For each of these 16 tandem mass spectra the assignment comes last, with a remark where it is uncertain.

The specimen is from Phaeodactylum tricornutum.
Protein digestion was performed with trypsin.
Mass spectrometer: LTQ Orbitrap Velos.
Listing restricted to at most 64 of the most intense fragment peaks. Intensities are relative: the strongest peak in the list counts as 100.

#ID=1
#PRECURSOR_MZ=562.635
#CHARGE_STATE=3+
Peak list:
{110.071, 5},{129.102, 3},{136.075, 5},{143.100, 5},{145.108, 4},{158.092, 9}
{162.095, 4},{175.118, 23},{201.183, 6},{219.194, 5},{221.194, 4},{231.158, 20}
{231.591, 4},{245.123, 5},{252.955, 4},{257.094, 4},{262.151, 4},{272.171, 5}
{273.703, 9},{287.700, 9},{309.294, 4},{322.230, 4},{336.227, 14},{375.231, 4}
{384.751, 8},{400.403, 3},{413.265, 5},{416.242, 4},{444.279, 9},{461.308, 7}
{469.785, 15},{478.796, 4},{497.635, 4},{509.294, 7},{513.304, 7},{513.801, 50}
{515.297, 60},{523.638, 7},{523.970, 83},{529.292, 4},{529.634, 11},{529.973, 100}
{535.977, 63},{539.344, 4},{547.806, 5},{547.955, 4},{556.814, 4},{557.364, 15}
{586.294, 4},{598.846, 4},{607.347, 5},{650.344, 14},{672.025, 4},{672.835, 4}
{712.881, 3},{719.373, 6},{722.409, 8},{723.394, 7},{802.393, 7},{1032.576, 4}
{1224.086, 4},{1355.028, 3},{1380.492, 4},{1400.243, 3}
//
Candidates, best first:
1. (+304.21)-RLPPTS(+79.97)SSTLSR, probable
2. (+304.21)-RLPPT(+79.97)SSSTLSR, unlikely
These differ only in where the modification sits.
Elemental formula: C61[13C]7H121N21[15N]O25P
Annotated peaks (best match): precursor-H3PO4(3+) at 529.973, y(1) at 175.118, b(1)(2+) at 231.158, b(6)-H3PO4(2+) at 469.785, b(2)-NH3 at 557.364, b(3)(2+) at 336.227, y(6) at 650.344, b(2)(2+) at 287.700, y(1)-NH3 at 158.092, b(4)(2+) at 384.751, b(7)-H3PO4(2+) at 513.304, b(1) at 461.308, y(7)-H3PO4 at 719.373, b(9)-H3PO4(2+) at 607.347, y(2)-NH3 at 245.123, b(8)-H3PO4(2+) at 556.814, y(3) at 375.231, y(2) at 262.151, b(10)(2+) at 712.881

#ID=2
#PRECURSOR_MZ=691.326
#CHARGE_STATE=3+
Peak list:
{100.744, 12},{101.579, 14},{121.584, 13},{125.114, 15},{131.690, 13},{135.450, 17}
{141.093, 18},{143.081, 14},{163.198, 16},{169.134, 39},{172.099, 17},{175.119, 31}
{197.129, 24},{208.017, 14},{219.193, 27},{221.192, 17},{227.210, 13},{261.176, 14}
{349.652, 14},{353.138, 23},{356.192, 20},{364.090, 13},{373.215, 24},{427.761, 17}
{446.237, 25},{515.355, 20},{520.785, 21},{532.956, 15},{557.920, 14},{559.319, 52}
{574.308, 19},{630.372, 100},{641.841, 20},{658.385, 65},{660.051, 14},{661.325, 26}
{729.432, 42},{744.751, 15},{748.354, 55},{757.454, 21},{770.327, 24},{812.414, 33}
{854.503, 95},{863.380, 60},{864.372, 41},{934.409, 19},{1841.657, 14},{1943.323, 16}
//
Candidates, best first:
1. (+304.21)-PLDVAS(+79.97)GNADSSQSSPR, confident
Elemental formula: C74[13C]7H135N25[15N]O35P
Annotated peaks: b(3) at 630.372, y(8) at 863.380, y(7) at 748.354, b(4) at 729.432, y(1) at 175.119, y(6) at 661.325, y(4) at 446.237, b(2) at 515.355, y(9) at 934.409

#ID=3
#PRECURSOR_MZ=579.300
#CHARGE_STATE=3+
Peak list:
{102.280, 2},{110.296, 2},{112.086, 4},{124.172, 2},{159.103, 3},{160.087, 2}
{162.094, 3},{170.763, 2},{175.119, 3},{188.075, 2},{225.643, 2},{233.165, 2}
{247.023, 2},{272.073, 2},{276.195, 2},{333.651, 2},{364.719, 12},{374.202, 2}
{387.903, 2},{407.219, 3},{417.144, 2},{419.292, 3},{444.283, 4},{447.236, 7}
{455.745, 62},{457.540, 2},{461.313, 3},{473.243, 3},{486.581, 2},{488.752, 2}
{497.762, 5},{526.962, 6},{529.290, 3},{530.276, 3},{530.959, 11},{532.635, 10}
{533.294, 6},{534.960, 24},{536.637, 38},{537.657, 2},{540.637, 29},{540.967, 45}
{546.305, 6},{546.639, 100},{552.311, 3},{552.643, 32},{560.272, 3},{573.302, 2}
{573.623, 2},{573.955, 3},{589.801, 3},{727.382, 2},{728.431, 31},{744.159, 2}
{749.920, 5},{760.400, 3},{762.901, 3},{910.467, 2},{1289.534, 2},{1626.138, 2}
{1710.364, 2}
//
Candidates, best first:
1. (+304.21)-RPST(+79.97)PPRSPNSR, probable
2. (+304.21)-RPS(+79.97)TPPRSPNSR, unlikely
These differ only in where the modification sits.
Elemental formula: C62[13C]7H119N25[15N]O24P
Annotated peaks (best match): precursor-H3PO4(3+) at 546.639, y(8)(2+) at 455.745, b(4)-H3PO4 at 728.431, b(4)-H3PO4(2+) at 364.719, y(8)-NH3(2+) at 447.236, Imm-R-NH3 at 112.086, precursor-NH3(3+) 13C at 573.955, y(4) at 473.243, y(1) at 175.119, y(7)(2+) at 407.219, y(5) at 560.272, b(1) at 461.313, precursor-NH3(3+) at 573.623, precursor-H2O(3+) at 573.302

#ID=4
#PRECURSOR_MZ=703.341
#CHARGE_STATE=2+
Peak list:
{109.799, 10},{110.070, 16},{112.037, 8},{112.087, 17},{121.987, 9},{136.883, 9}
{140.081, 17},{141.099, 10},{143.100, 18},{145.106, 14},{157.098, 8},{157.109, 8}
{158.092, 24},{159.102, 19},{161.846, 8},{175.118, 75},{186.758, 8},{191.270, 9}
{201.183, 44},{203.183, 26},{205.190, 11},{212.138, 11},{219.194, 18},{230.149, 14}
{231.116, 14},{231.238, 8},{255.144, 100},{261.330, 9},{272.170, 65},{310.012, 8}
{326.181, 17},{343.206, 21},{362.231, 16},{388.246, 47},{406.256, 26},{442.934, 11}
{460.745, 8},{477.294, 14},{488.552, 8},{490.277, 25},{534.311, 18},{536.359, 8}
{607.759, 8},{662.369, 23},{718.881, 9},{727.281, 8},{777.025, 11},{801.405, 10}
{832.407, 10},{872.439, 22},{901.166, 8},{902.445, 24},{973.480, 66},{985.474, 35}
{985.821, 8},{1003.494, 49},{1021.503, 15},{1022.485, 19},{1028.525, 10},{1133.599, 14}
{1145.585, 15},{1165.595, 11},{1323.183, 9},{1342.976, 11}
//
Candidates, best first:
1. (+304.21)-TAGQSS(+79.97)FAPR, likely
2. (+304.21)-TAGQS(+79.97)SFAPR, unlikely
These differ only in where the modification sits.
Annotated peaks (best match): y(2)-NH3 at 255.144, y(1) at 175.118, y(2) at 272.170, b(1) at 406.256, y(4) at 490.277, y(1)-NH3 at 158.092, y(9)-H3PO4 at 902.445, b(4) at 662.369, y(3) at 343.206, b(3) at 534.311, y(3)-NH3 at 326.181, Imm-R-NH3 at 112.087, b(2) at 477.294, b(9)-H3PO4 at 1133.599, y(1)-H2O at 157.109, y(6)-NH3 at 727.281

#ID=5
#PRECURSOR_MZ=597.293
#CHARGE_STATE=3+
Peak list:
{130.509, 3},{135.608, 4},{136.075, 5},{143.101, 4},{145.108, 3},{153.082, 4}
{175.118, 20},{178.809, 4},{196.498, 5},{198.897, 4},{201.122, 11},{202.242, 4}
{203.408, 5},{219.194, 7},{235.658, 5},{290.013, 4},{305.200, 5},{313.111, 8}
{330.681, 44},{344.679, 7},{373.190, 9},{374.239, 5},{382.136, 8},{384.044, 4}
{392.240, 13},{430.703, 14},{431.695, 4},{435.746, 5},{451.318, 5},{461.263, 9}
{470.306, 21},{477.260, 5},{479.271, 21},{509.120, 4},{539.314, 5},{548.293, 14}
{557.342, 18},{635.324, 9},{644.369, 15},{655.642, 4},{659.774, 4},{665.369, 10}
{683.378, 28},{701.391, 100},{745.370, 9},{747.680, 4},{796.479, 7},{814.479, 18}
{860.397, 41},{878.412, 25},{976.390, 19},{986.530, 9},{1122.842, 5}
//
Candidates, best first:
1. (+304.21)-SSS(+79.97)SAGDLGSSPVVR, possible
2. (+304.21)-SSSS(+79.97)AGDLGSSPVVR, unlikely
3. (+304.21)-SS(+79.97)SSAGDLGSSPVVR, unlikely
These differ only in where the modification sits.
Annotated peaks (best match): y(7) at 701.391, y(7)-H2O at 683.378, b(7)-H3PO4 at 878.412, y(4) at 470.306, b(2) at 479.271, y(1) at 175.118, b(7) at 976.390, y(8) at 814.479, y(5) at 557.342, y(6) at 644.369, b(3)-H3PO4 at 548.293, b(1) at 392.240, b(2)-H2O at 461.263, b(4)-H3PO4 at 635.324, y(10) at 986.530, y(8)-H2O at 796.479, y(4)(2+) at 235.658

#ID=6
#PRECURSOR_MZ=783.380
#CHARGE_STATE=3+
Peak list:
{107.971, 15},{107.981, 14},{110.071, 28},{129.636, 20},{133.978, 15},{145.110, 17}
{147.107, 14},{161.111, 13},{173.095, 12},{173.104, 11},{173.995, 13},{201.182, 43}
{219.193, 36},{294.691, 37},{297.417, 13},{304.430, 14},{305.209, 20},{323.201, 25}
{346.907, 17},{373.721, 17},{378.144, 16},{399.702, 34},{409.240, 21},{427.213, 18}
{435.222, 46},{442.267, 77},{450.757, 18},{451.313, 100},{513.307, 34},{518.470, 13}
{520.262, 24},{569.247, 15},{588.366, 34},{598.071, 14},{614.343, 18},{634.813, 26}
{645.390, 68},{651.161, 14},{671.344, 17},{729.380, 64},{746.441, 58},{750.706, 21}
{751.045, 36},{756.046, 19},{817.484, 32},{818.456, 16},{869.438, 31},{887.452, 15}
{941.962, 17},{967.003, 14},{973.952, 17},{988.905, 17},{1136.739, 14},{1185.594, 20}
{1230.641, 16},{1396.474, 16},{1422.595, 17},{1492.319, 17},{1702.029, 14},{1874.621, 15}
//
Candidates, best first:
1. (+304.21)-HATDS(+79.97)ASTAGTM(+15.99)ATGHK(+304.21), probable
2. (+304.21)-HATDSAS(+79.97)TAGTM(+15.99)ATGHK(+304.21), unlikely
These differ only in where the modification sits.
Elemental formula: C79[13C]14H155N28[15N]2O36PS
Annotated peaks (best match): y(1) at 451.313, b(1) at 442.267, y(3) at 645.390, b(4) at 729.380, y(4) at 746.441, b(6)-H3PO4(2+) at 435.222, y(2)(2+) at 294.691, precursor-H3PO4(3+) 13C at 751.045, y(2) at 588.366, b(2) at 513.307, b(5)-H3PO4(2+) at 399.702, y(5) at 817.484, b(6)-H3PO4 at 869.438, Imm-H at 110.071, y(3)(2+) at 323.201, y(5)(2+) at 409.240, precursor-H3PO4(3+) at 750.706, b(10)-H3PO4 at 1185.594, cleaved tag at 305.209, b(3) at 614.343, y(4)(2+) at 373.721, b(8)-H2O(2+) at 569.247

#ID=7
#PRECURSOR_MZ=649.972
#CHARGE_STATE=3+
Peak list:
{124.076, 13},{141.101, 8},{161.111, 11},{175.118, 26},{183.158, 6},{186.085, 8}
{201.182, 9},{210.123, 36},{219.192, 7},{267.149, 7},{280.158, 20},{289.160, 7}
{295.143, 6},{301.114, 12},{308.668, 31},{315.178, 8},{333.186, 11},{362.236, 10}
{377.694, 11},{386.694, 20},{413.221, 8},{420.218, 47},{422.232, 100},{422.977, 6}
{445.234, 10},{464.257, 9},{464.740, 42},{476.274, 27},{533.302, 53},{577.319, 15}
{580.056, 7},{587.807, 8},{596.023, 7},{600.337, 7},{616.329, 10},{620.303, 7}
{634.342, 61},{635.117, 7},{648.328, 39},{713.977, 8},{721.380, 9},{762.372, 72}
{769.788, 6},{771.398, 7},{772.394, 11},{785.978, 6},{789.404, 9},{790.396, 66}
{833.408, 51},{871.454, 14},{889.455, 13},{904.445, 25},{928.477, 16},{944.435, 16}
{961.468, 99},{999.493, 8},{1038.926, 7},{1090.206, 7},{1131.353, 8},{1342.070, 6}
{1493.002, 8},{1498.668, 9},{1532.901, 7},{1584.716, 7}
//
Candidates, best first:
1. (+304.21)-GNTGSS(+79.97)VGAANDLSSAR, probable
2. (+304.21)-GNTGS(+79.97)SVGAANDLSSAR, unlikely
These differ only in where the modification sits.
Elemental formula: C67[13C]7H127N25[15N]O33P
Annotated peaks (best match): y(10) at 961.468, y(7) at 762.372, b(6)-H3PO4 at 790.396, b(4) at 634.342, y(5) at 533.302, y(8) at 833.408, y(4) at 420.218, y(6) at 648.328, b(2) at 476.274, y(1) at 175.118, y(9) at 904.445, y(10)-NH3 at 944.435, b(3) at 577.319, b(7)-H3PO4 at 889.455, int. AND at 301.114, y(3) at 333.186, b(4)-H2O at 616.329, b(1) at 362.236, b(5) at 721.380, int. AN at 186.085, y(3)-H2O at 315.178

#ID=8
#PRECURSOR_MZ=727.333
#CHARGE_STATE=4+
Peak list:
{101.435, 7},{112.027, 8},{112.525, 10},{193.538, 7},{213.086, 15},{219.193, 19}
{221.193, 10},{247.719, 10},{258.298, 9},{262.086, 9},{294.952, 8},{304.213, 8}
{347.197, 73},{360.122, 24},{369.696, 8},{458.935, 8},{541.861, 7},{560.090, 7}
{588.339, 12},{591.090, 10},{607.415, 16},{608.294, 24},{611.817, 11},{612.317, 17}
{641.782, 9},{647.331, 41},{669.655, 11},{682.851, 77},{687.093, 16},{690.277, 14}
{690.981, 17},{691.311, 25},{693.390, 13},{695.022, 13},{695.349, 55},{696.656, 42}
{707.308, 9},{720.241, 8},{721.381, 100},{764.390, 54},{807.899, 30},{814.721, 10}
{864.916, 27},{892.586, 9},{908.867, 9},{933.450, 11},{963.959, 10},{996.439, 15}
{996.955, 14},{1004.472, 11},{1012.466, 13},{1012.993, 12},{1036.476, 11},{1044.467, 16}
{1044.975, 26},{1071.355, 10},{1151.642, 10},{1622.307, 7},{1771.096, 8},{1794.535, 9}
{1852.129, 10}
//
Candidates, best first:
1. (+304.21)-SM(+15.99)S(+79.97)LPDM(+15.99)NSYAAQQEDDK(+304.21)R, possible
2. (+304.21)-S(+79.97)M(+15.99)SLPDM(+15.99)NSYAAQQEDDK(+304.21)R, possible
These differ only in where the modification sits.
Annotated peaks (best match): b(4)-H3PO4 at 721.381, y(9)(2+) at 682.851, y(10)(2+) at 764.390, y(15)(3+) at 696.656, y(8)(2+) at 647.331, y(11)(2+) at 807.899, y(12)(2+) at 864.916, y(15)(2+) 13C at 1044.975, b(3)-H3PO4 at 608.294, int. PDM(+15.99) at 360.122, y(2) at 607.415, y(15)(2+) at 1044.467, int. PD at 213.086, y(7)(2+) at 611.817, b(6)-H3PO4 at 933.450, int. M(+15.99)N at 262.086, y(2)(2+) at 304.213

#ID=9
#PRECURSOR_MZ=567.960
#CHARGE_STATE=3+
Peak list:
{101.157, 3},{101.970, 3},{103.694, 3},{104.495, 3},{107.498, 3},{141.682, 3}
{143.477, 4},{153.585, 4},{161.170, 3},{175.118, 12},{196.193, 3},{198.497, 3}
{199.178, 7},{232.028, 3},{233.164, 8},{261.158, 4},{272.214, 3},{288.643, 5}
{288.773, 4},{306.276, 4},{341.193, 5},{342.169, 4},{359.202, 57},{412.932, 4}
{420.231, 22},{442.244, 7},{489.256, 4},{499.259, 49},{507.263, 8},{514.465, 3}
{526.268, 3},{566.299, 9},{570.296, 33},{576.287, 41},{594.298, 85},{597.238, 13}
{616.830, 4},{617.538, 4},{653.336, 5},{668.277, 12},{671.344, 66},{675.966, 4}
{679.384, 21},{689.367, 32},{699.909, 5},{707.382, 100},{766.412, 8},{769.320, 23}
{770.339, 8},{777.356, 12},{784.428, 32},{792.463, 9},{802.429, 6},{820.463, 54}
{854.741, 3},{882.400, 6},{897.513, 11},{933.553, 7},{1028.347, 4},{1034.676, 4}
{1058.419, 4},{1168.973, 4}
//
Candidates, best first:
1. (+304.21)-DSSILLTAGT(+79.97)PSR, confident
Elemental formula: C62[13C]7H121N19[15N]O27P
Annotated peaks: b(4) at 707.382, b(3) at 594.298, y(7)-H3PO4 at 671.344, y(3) at 359.202, b(5) at 820.463, y(5)-H3PO4 at 499.259, b(3)-H2O at 576.287, y(6)-H3PO4 at 570.296, y(8)-H3PO4 at 784.428, b(4)-H2O at 689.367, y(7) at 769.320, b(1) at 420.231, y(5) at 597.238, y(1) at 175.118, y(6) at 668.277, y(9)-H3PO4 at 897.513, a(3) at 566.299, b(2) at 507.263, b(6) at 933.553, y(4)-H3PO4 at 442.244, y(8) at 882.400, y(3)-H2O at 341.193, b(2)-H2O at 489.256, y(3)-NH3 at 342.169

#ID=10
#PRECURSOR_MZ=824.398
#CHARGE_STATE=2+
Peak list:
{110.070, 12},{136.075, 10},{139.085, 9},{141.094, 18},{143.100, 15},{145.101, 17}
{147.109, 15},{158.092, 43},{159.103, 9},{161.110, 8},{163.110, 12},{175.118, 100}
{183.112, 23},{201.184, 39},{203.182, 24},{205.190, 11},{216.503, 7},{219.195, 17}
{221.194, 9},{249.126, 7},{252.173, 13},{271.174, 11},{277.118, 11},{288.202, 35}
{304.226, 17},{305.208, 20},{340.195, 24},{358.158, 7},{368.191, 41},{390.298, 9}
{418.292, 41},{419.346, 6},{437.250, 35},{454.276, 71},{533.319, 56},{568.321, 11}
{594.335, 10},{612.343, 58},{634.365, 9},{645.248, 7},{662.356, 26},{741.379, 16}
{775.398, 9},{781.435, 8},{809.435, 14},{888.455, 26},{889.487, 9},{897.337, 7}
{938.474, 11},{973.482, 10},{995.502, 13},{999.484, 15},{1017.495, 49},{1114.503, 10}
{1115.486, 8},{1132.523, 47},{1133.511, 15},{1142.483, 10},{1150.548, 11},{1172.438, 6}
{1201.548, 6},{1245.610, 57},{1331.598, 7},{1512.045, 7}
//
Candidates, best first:
1. (+304.21)-IDEFEGTPS(+79.97)IR, probable
2. (+304.21)-IDEFEGT(+79.97)PSIR, unlikely
These differ only in where the modification sits.
Elemental formula: C62[13C]7H111N17[15N]O26P
Annotated peaks (best match): y(1) at 175.118, y(4)-H3PO4 at 454.276, y(6)-H3PO4 at 612.343, b(2) at 533.319, y(9)-H3PO4 at 1017.495, y(10)-H3PO4 at 1132.523, y(1)-NH3 at 158.092, b(1) at 418.292, y(2) at 288.202, b(3) at 662.356, y(8)-H3PO4 at 888.455, y(7)-H3PO4 at 741.379, b(4) at 809.435, b(6) at 995.502, int. EF at 277.118, b(5) at 938.474, y(2)-NH3 at 271.174, a(3) at 634.365, precursor-H3PO4(2+) at 775.398, a(1) at 390.298, a(4) at 781.435, y(9) at 1115.486

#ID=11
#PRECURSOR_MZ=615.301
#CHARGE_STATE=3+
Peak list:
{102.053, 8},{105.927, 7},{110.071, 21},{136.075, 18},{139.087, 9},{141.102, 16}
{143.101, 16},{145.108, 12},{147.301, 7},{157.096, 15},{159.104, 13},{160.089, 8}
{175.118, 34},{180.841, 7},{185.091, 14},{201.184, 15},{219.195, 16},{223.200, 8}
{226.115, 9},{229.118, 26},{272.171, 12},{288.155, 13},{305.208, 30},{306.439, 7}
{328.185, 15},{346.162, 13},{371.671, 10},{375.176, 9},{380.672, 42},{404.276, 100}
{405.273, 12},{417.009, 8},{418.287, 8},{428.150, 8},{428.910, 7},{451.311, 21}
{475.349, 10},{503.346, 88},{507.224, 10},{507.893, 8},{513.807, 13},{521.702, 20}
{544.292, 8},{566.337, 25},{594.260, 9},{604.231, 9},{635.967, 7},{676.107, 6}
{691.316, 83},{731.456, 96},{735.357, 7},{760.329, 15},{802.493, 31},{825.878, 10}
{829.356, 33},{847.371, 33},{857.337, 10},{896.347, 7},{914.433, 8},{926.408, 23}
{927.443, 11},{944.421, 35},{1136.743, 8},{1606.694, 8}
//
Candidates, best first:
1. (+304.21)-VVIDAPSS(+79.97)PSNSMR, probable
Elemental formula: C67[13C]7H127N21[15N]O28PS
Annotated peaks: b(1) at 404.276, b(4) at 731.456, b(2) at 503.346, y(6) at 691.316, y(7)-H3PO4(2+) at 380.672, y(9)-H3PO4 at 944.421, y(1) at 175.118, y(8)-H3PO4 at 847.371, b(5) at 802.493, int. ID at 229.118, y(9)(2+) at 521.702, int. PS-CO at 157.096, int. VID at 328.185, y(7)-H3PO4 at 760.329, int. PS at 185.091, y(6)(2+) at 346.162, a(2) at 475.349, y(5) at 594.260, y(3)-H2O at 375.176

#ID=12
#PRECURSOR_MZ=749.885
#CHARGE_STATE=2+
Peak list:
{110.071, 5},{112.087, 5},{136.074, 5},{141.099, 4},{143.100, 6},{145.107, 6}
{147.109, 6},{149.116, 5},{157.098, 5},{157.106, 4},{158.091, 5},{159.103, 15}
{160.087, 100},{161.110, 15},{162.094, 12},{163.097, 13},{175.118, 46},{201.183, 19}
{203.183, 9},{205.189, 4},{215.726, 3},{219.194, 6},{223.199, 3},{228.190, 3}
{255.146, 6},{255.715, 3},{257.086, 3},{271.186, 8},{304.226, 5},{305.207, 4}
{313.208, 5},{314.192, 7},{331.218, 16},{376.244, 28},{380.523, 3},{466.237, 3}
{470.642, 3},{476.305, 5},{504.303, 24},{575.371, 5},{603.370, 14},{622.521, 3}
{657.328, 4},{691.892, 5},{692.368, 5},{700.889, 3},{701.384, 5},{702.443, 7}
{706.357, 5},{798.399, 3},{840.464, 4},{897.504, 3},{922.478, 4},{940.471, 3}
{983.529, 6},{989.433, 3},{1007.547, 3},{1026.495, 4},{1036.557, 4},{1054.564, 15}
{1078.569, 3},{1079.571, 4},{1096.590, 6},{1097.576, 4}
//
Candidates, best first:
1. (+304.21)-AQVVSS(+79.97)PDRR, likely
2. (+304.21)-AQVVS(+79.97)SPDRR, unlikely
These differ only in where the modification sits.
Annotated peaks (best match): y(1) at 175.118, b(1) at 376.244, b(2) at 504.303, y(2) at 331.218, b(3) at 603.370, b(4) at 702.443, y(2)-NH3 at 314.192, y(1)-NH3 at 158.091, a(3) at 575.371, y(2)-H2O at 313.208, a(2) at 476.305, Imm-R-NH3 at 112.087, y(1)-H2O at 157.106, precursor-H3PO4(2+) at 700.889

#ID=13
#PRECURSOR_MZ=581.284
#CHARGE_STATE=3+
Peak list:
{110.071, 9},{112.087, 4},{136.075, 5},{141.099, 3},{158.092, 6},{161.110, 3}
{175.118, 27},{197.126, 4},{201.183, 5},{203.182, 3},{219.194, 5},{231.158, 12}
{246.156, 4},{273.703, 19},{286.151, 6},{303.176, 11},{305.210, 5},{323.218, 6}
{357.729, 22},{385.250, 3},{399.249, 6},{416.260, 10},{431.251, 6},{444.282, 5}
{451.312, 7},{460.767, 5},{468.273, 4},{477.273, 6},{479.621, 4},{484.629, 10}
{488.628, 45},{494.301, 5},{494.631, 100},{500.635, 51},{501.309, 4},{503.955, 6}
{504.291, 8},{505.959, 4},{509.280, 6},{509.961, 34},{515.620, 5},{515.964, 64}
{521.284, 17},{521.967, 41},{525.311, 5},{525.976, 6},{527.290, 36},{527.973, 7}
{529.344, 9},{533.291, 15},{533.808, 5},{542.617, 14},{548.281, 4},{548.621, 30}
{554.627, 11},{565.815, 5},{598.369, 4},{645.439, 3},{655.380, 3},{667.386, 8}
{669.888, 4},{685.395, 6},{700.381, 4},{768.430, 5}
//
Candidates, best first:
1. (+304.21)-RIAS(+79.97)M(+15.99)SS(+79.97)LLGAR, probable
2. (+304.21)-RIAS(+79.97)M(+15.99)S(+79.97)SLLGAR, unlikely
These differ only in where the modification sits.
Elemental formula: C59[13C]7H122N21[15N]O26P2S
Annotated peaks (best match): precursor-H3PO4(3+) at 548.621, y(1) at 175.118, b(4)-H3PO4(2+) at 357.729, b(1)(2+) at 231.158, y(3) at 303.176, y(4) at 416.260, y(5) at 529.344, y(3)-NH3 at 286.151, b(3)(2+) at 323.218, y(7)-H3PO4 at 685.395, y(1)-NH3 at 158.092, b(5)-H3PO4(2+) at 431.251, cleaved tag at 305.210, y(2) at 246.156, y(6)-H3PO4 at 598.369, Imm-R-NH3 at 112.087, b(3) at 645.439

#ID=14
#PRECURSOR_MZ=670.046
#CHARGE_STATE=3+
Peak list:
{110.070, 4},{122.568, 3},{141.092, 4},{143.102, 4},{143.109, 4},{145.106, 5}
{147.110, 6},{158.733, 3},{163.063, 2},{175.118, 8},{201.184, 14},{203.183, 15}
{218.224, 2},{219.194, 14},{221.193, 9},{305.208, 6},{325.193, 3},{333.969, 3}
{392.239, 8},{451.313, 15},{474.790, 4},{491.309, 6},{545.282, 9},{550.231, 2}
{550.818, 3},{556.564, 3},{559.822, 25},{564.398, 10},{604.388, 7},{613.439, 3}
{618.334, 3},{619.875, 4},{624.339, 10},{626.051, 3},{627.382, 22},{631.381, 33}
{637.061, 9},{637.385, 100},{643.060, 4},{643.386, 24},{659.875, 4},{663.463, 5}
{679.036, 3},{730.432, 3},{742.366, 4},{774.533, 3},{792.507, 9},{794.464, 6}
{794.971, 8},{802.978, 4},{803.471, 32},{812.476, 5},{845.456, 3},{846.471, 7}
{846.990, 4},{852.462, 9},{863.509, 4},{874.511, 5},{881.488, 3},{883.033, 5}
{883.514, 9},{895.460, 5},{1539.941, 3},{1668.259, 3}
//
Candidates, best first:
1. (+304.21)-SVLSTRST(+79.97)EVLK(+304.21), possible
2. (+304.21)-SVLSTRS(+79.97)TEVLK(+304.21), possible
3. (+304.21)-SVLS(+79.97)TRSTEVLK(+304.21), unlikely
These differ only in where the modification sits.
Annotated peaks (best match): precursor-H3PO4(3+) at 637.385, b(8)-H3PO4(2+) at 559.822, y(1) at 451.313, b(9)-H3PO4(2+) at 624.339, y(2) at 564.398, y(4) at 792.507, b(1) at 392.239, b(3) at 604.388, b(2) at 491.309, cleaved tag at 305.208, y(3) at 663.463, b(6)(2+) at 474.790

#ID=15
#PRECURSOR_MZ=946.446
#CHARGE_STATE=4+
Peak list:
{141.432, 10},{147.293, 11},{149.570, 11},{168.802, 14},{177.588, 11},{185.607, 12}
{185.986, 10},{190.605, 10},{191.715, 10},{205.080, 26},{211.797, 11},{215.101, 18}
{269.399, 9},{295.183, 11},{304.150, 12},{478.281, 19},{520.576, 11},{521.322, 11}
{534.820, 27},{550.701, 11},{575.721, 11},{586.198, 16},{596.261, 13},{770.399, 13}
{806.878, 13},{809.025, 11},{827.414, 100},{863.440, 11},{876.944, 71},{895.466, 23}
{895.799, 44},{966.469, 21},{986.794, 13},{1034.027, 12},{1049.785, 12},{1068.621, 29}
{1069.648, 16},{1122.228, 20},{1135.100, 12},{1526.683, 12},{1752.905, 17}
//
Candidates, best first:
1. (+304.21)-LIEHTGLPEDEDVPAK(+304.21)DES(+79.97)PDTSDAEVDA, possible
2. (+304.21)-LIEHTGLPEDEDVPAK(+304.21)DESPDTS(+79.97)DAEVDA, unlikely
3. (+304.21)-LIEHTGLPEDEDVPAK(+304.21)DESPDT(+79.97)SDAEVDA, unlikely
These differ only in where the modification sits.
Annotated peaks (best match): b(12)(2+) at 827.414, b(13)(2+) at 876.944, b(7) at 1068.621, b(7)(2+) at 534.820, y(2) at 205.080, b(6)(2+) at 478.281, b(13) at 1752.905, int. PEDED at 586.198, y(3) at 304.150

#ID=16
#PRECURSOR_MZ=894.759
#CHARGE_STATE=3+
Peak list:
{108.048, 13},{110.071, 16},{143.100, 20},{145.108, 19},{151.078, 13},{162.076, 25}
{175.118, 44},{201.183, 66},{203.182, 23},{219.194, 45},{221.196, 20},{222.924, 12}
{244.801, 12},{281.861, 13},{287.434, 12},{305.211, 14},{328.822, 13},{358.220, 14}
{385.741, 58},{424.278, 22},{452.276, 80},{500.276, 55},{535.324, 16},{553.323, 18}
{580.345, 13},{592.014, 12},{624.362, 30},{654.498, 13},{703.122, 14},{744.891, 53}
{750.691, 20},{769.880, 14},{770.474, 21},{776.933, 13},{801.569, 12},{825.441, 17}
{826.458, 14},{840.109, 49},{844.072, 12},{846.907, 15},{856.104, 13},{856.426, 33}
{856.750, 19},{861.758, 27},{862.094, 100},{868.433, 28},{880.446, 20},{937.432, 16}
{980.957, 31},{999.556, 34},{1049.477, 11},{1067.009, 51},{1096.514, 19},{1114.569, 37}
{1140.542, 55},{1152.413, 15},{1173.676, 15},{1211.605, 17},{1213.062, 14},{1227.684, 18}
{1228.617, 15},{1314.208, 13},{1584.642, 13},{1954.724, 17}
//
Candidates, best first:
1. (+304.21)-FTASNS(+79.97)SDNFLDNDK(+304.21)YR, possible
2. (+304.21)-FTASNSS(+79.97)DNFLDNDK(+304.21)YR, unlikely
3. (+304.21)-FTAS(+79.97)NSSDNFLDNDK(+304.21)YR, unlikely
These differ only in where the modification sits.
Annotated peaks (best match): precursor-H3PO4(3+) at 862.094, b(1) at 452.276, y(3)(2+) at 385.741, y(5)(2+) at 500.276, y(9)(2+) at 744.891, y(16)-H3PO4(2+) at 1067.009, y(1) at 175.118, y(6) at 1114.569, y(5) at 999.556, y(14)-H3PO4(2+) at 980.957, b(3) at 624.362, a(1) at 424.278, y(3) at 770.474, y(12)-H3PO4(2+) at 880.446, b(8)-H3PO4 at 1096.514, y(7) at 1227.684, b(2) at 553.323, b(5) at 825.441, b(2)-H2O at 535.324, y(13)-H3PO4(2+) at 937.432, cleaved tag at 305.211